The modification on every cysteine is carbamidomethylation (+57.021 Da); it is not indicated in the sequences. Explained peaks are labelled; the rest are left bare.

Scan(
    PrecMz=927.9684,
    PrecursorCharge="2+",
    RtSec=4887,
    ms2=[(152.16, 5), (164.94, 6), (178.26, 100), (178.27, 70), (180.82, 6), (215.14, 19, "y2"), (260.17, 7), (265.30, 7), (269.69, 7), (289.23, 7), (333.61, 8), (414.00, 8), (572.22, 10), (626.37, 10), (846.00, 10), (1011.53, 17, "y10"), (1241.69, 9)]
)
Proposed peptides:
- TTADSAPSLPLEGITEGPV [60%]
- something else [40%]
Precursor neutral mass: 1853.922 Da

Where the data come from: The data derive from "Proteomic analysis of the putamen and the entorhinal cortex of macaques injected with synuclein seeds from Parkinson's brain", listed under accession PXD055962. Proteins were cut into peptides with trypsin. Fragmentation was carried out by HCD, with Orbitrap Fusion Lumos as the instrument.